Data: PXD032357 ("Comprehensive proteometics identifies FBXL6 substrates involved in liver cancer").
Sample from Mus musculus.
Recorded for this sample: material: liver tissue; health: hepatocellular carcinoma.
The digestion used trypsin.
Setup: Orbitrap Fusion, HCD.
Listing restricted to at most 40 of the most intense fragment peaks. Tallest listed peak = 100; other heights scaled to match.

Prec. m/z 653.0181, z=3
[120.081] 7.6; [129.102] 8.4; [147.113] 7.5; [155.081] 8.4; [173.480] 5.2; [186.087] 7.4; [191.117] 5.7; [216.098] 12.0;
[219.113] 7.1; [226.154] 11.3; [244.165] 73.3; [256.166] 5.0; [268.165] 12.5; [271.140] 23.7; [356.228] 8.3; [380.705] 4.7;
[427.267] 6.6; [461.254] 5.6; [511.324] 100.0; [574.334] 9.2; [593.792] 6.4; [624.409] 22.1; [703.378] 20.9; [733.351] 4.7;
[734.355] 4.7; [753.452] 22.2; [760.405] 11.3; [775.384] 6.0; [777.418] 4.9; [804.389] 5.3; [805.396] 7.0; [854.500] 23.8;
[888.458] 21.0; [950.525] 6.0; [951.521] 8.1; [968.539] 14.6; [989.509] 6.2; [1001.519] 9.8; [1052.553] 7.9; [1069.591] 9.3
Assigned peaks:
| m/z | ion |
|---|---|
| 147.113 | y1 +K |
| 244.165 | y2 +P |
| 511.324 | y5 +PGL |
| 256.166 | y5(2+) |
| 624.409 | y6 +I |
| 753.452 | y7 +E |
| 854.500 | y8 +T |
| 968.539 | y9 +N |
| 1069.591 | y10 +T |
| 356.228 | b2 +IK[+114.0429] |
| 427.267 | b3 +A |
| 574.334 | b4 +F |
| 703.378 | b5 +E |
| 760.405 | b6 +G |
| 380.705 | b6(2+) |
| 888.458 | b7 +Q |
| 989.509 | b8 +T |
| 129.102 | y1-H2O |
| 226.154 | y2-H2O |
| 950.525 | y9-H2O |
| 951.521 | y9-NH3 |
| 1052.553 | y10-NH3 |
| 593.792 | b10-H2O(2+) |
| 155.081 | internal PG |
| 186.087 | internal GQ |
| 191.117 | internal AF-CO |
| 216.098 | internal TN |
| 219.113 | internal AF |
| 268.165 | internal IPG |
| 461.254 | internal K[+114.0429]AF |
| 120.081 | immonium F |
ID: IK[+114.0429]AFEGQTNTEIPGLPK 99%
PTMs: a diglycine remnant of ubiquitin on K2
Precursor error: +0.4 ppm
Explained intensity: 87%
Backbone bonds with an ion: 13 of 16
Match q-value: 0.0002
Observed mass: 1956.032 Da